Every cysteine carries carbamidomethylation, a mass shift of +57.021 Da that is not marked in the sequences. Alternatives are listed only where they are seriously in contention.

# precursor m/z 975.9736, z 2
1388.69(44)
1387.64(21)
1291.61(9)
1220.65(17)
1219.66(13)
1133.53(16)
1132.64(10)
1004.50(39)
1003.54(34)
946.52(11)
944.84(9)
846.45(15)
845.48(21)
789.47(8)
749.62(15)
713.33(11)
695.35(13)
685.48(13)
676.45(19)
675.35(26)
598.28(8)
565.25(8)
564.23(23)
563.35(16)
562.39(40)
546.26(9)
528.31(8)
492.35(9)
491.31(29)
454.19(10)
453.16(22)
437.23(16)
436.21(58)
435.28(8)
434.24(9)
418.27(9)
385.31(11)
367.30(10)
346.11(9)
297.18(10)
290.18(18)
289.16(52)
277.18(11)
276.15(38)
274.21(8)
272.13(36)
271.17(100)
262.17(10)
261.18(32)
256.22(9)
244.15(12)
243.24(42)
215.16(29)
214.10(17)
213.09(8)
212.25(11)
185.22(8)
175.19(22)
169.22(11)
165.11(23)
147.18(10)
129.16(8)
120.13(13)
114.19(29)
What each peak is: {"271.17": "b2-H2O", "436.21": "b3", "289.16": "b2", "562.39": "y6", "1003.54": "y11", "261.18": "a2", "114.19": "a1", "491.31": "y5", "675.35": "y7", "564.23": "b4", "175.19": "y1", "845.48": "y9", "1387.64": "y15", "437.23": "b3 isotope", "563.35": "y6 isotope", "120.13": "F immonium", "1219.66": "y13", "946.52": "y10", "1132.64": "y12", "546.26": "b4-H2O", "418.27": "b3-H2O", "492.35": "y5 isotope", "434.24": "y4", "565.25": "b4 isotope"}
Peptide candidates:
  (ac)-VFM(ox)QPASEGTGIIAGGAMR | 85%
  other | 15%
Mods: acetylation on the N-terminus and oxidation on M3; Calculated monoisotopic mass: 1949.9339 Da; Error: -0.7 ppm; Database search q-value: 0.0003

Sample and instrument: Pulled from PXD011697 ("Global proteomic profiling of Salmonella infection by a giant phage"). Taxonomy: Salmonella phage SPN3US. Experimental condition: material: cells; medium: M9CA medium with glucose. The protein sample was treated with trypsin for digestion. Measured on Orbitrap Fusion Lumos. Fragment tolerance: 0.5 m/z.